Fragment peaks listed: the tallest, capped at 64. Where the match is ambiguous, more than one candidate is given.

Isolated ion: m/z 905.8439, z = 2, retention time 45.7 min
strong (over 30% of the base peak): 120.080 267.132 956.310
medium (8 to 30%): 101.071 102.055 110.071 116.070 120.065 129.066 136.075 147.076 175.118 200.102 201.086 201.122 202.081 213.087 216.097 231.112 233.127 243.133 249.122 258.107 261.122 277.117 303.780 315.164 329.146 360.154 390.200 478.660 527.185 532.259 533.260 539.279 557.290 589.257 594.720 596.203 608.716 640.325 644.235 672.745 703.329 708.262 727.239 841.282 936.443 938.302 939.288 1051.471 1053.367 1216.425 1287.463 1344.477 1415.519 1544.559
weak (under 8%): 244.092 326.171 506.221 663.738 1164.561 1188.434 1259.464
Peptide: DGHGGGDMNDPYAGAEFT
Estimated probability: 90%
Alternatives: none in contention
Mods: none | Calculated monoisotopic mass: 1809.6900 Da | Termini: one end was not made by the enzyme | Residues the ladder does not order: D1-D7
Fragment assignments:
m/z 120.065: y1
m/z 267.132: y2
m/z 596.203: b7
m/z 727.239: b8
m/z 841.282: b9
m/z 956.310: b10
m/z 478.660: b10^2
m/z 1053.367: b11
m/z 527.185: b11^2
m/z 1216.425: b12
m/z 608.716: b12^2
m/z 1287.463: b13
m/z 644.235: b13^2
m/z 1344.477: b14
m/z 672.745: b14^2
m/z 1415.519: b15
m/z 708.262: b15^2
m/z 1544.559: b16
m/z 102.055: y1-H2O
m/z 249.122: y2-H2O
m/z 506.221: y5-H2O
m/z 938.302: b10-H2O
m/z 939.288: b10-NH3
m/z 663.738: b14-H2O^2
m/z 1188.434: a12
m/z 1259.464: a13
m/z 101.071: internal-AG-CO
m/z 129.066: internal-AG
m/z 200.102: internal-AGA
m/z 201.086: internal-AE
m/z 213.087: internal-DP
m/z 233.127: internal-PY-CO
m/z 258.107: internal-GAE
m/z 261.122: internal-PY
m/z 277.117: internal-EF
m/z 329.146: internal-AGAE
m/z 589.257: internal-PYAGAE
m/z 110.071: imm. H
m/z 120.080: imm. F
m/z 136.075: imm. Y

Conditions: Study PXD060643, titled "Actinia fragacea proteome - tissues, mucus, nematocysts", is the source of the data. The sample originates from Actinia fragacea. Sample conditions: extract: SDT buffer protein extract, trypsin digest. For digestion, trypsin was used. For these measurements the instrument was Q Exactive HF and fragmentation was done by HCD.